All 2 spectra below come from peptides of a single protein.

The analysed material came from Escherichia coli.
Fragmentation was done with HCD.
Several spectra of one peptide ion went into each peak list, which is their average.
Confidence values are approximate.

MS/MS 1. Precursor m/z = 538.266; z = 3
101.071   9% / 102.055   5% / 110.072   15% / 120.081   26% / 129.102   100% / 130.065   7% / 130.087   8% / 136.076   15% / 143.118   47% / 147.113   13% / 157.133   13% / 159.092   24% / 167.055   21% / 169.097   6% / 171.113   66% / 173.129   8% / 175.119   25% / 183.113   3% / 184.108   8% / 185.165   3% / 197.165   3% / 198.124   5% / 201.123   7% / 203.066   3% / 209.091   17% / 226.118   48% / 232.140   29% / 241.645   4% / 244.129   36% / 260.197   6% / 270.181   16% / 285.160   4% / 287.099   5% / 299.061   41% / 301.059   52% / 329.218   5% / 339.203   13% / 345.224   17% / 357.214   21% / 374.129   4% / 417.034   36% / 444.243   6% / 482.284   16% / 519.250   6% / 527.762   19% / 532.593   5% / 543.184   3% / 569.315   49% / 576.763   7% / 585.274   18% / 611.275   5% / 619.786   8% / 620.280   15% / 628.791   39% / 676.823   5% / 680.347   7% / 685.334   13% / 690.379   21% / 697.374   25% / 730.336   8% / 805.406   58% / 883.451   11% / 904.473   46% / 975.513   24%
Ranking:
1) DKISN(+0.98)GNWQSHIGR [98%]
What each peak is:
101.071   9% Imm-Q / 102.055   5% ? / 110.072   15% Imm-H / 120.081   26% ? / 129.102   100% ? / 130.065   7% ? / 130.087   8% ? / 136.076   15% ? / 143.118   47% int(IG-CO) / 147.113   13% ? / 157.133   13% ? / 159.092   24% Imm-W / 167.055   21% ? / 169.097   6% ? / 171.113   66% int(IG) / 173.129   8% int(IS-CO) / 175.119   25% y1 / 183.113   3% int(IS-H2O) / 184.108   8% ? / 185.165   3% ? / 197.165   3% ? / 198.124   5% ? / 201.123   7% int(IS) / 203.066   3% int(SN(+0.98)) / 209.091   17% ? / 226.118   48% b2-H2O / 232.140   29% y2 / 241.645   4% y4++ / 244.129   36% b2 / 260.197   6% ? / 270.181   16% ? / 285.160   4% y5++ / 287.099   5% int(N(+0.98)GN) / 299.061   41% ? / 301.059   52% ? / 329.218   5% a3 / 339.203   13% b3-H2O / 345.224   17% y3 / 357.214   21% b3 / 374.129   4% int(SN(+0.98)GN) / 417.034   36% ? / 444.243   6% b4 / 482.284   16% y4 / 519.250   6% y9-NH3++ / 527.762   19% y9++ / 532.593   5% precursor-NH3+++ / 543.184   3% ? / 569.315   49% y5 / 576.763   7% y10-NH3++ / 585.274   18% y10++ / 611.275   5% ? / 619.786   8% y11-H2O++ / 620.280   15% y11-NH3++ / 628.791   39% y11++ / 676.823   5% y12-NH3++ / 680.347   7% y6-NH3 / 685.334   13% y12++ / 690.379   21% ? / 697.374   25% y6 / 730.336   8% b7 / 805.406   58% ? / 883.451   11% y7 / 904.473   46% ? / 975.513   24% ?

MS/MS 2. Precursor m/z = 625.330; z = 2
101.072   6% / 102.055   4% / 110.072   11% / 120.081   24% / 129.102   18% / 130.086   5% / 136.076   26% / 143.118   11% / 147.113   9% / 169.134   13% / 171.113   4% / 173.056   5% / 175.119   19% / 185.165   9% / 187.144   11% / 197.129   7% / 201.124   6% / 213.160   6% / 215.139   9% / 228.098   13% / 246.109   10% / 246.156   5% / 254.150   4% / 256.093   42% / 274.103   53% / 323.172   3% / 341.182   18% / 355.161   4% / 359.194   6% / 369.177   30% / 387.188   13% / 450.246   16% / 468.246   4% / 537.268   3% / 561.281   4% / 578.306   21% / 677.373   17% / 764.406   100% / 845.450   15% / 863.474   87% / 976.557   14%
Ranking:
1) DGTIVSVQGFAR [99%]
What each peak is:
101.072   6% Imm-Q / 102.055   4% ? / 110.072   11% ? / 120.081   24% Imm-F / 129.102   18% ? / 130.086   5% ? / 136.076   26% ? / 143.118   11% ? / 147.113   9% ? / 169.134   13% ? / 171.113   4% ? / 173.056   5% b2 / 175.119   19% y1 / 185.165   9% int(IV-CO) / 187.144   11% int(TI-CO) / 197.129   7% int(TI-H2O) / 201.124   6% ? / 213.160   6% int(IV) / 215.139   9% int(TI) / 228.098   13% ? / 246.109   10% a3 / 246.156   5% y2 / 254.150   4% ? / 256.093   42% b3-H2O / 274.103   53% b3 / 323.172   3% ? / 341.182   18% ? / 355.161   4% ? / 359.194   6% a4 / 369.177   30% b4-H2O / 387.188   13% b4 / 450.246   16% y4 / 468.246   4% b5-H2O / 537.268   3% ? / 561.281   4% y5-NH3 / 578.306   21% y5 / 677.373   17% y6 / 764.406   100% y7 / 845.450   15% ? / 863.474   87% y8 / 976.557   14% y9

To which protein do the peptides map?
Bifunctional protein PutA (putA, P09546).

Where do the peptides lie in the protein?
DKISNGNWQSHIGR (187-200), DGTIVSVQGFAR (1276-1287).

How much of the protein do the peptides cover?
Residues covered: 26; residues in the protein: 1320; coverage: 2%.